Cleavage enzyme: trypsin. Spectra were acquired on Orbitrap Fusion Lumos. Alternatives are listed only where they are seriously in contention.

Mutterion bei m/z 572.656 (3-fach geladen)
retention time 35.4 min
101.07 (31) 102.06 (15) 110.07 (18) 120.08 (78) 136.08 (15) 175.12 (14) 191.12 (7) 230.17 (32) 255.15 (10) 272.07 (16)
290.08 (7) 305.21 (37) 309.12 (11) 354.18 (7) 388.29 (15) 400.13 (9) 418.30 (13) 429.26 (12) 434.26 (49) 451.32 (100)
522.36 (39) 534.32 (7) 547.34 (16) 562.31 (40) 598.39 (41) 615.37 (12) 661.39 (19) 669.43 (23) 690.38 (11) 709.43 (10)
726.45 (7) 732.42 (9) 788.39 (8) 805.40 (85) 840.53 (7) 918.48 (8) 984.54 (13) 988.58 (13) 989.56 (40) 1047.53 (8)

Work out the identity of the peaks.
101.07 (Q immonium), 102.06 (E immonium), 120.08 (F immonium), 305.21 (tag ion), 434.26 (b(1)), 451.32 (y(1)), 522.36 (y(2)), 534.32 (a(2)), 562.31 (b(2)), 669.43 (y(3)), 690.38 (b(3)), 788.39 (b(4)-NH3), 805.40 (b(4)), 918.48 (b(5)), 1047.53 (b(6))

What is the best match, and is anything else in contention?
(tmtpro)-EQQDLEFAK(tmtpro) - 99%

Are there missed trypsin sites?
No missed cleavages.